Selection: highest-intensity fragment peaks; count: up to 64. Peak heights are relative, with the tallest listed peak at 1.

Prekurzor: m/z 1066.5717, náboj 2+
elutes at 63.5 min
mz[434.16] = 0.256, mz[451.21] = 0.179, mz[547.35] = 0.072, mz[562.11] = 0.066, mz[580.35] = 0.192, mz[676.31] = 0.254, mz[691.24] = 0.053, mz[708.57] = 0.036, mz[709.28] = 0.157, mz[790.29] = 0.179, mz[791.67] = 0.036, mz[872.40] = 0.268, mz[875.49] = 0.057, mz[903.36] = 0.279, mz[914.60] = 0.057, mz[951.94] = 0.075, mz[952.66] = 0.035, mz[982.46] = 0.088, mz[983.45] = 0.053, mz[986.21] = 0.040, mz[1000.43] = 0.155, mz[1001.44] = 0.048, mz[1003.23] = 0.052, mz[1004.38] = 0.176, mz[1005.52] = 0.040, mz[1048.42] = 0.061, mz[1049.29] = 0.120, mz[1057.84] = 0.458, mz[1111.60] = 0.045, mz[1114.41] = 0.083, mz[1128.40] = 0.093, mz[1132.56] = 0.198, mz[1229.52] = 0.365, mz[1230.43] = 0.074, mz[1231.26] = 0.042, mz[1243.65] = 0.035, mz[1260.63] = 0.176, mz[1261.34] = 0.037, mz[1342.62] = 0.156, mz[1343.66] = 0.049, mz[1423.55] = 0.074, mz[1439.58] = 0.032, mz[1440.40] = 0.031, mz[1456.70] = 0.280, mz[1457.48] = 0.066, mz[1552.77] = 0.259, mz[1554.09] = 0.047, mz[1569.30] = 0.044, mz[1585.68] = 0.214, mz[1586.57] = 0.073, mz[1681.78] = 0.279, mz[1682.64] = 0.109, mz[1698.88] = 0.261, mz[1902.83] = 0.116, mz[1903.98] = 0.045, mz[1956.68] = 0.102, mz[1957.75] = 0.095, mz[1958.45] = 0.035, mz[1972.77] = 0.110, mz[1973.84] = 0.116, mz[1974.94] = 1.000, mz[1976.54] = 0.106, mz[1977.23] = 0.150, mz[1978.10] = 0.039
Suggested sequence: (tmtpro)-EIENLTQQYEEK(tmtpro) (99%)
Modified residues: a TMTpro tag on the N-terminus and a TMTpro tag on K12
Chemical formula: C81[13C]14H152N18[15N]4O32
Theoretical neutral mass: 2131.1294 Da
Explained intensity: 67%
Bonds covered: 11 of 11
Protein's organism: Homo sapiens
Fragment ions:
m/z 451.21: y1
m/z 580.35: y2
m/z 709.28: y3
m/z 872.40: y4
m/z 1000.43: y5
m/z 1128.40: y6
m/z 1229.52: y7
m/z 1342.62: y8
m/z 1456.70: y9
m/z 1585.68: y10
m/z 1698.88: y11
m/z 434.16: b1
m/z 547.35: b2
m/z 676.31: b3
m/z 790.29: b4
m/z 903.36: b5
m/z 1004.38: b6
m/z 1132.56: b7
m/z 1260.63: b8
m/z 1423.55: b9
m/z 1552.77: b10
m/z 1681.78: b11
m/z 691.24: y3-H2O
m/z 982.46: y5-H2O
m/z 1111.60: y6-NH3
m/z 1439.58: y9-NH3
m/z 1243.65: b8-NH3
m/z 875.49: a5
m/z 1057.84: precursor-H2O²⁺
m/z 1001.44: y5 13C
m/z 1005.52: b6 13C
m/z 1230.43: y7 13C
m/z 1343.66: y8 13C
m/z 1440.40: y9-NH3 13C
m/z 1586.57: y10 13C
m/z 1682.64: b11 13C

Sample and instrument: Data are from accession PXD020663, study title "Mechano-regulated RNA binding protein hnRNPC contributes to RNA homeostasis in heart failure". The sample analysed here came from Homo sapiens. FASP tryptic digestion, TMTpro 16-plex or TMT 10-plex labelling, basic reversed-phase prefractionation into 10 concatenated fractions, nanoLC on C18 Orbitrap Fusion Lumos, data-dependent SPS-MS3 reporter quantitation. Peptides were produced with trypsin as the protease. Recorded with CID fragmentation (instrument: Orbitrap Fusion Lumos). Fragment tolerance: 0.5 m/z.